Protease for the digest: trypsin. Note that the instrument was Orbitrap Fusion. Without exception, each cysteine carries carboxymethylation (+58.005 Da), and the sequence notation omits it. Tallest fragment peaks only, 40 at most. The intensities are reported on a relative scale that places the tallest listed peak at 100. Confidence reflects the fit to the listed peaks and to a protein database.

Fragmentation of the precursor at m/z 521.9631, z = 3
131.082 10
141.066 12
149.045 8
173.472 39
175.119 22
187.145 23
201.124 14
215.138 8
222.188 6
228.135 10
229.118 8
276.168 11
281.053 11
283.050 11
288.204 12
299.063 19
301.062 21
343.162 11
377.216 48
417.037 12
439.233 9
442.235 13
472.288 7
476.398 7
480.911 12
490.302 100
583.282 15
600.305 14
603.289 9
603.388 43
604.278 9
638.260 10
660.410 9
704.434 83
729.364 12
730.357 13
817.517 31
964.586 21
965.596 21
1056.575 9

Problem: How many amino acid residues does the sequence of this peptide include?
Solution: Its length is 14 residues.

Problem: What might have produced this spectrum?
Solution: GTDLNVFITILTTR
Probability correct: 99%

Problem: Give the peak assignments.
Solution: 490.302 y4 | 704.434 y6 | 377.216 y3 | 603.388 y5 | 817.517 y7 | 187.145 internal IT-28 | 175.119 y1 | 965.596 y8 iso1 | 964.586 y8 | 583.282 b6-17 | 600.305 b6 | 201.124 internal DL-28 | 442.235 internal DLNV | 729.364 b7-18 | 141.066 b2-18 | 276.168 y2 | 343.162 internal DLN | 131.082 a2 | 228.135 internal LN | 1056.575 b10-18 | 215.138 internal IT | 229.118 internal DL | 472.288 y4-18

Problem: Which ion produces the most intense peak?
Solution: The signal at m/z 490.302 corresponds to y4, namely the last 4 residues (LTTR), charge 1+.

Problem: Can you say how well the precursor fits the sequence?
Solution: m/z calculated: 521.9629. Resulting error: +0.4 ppm.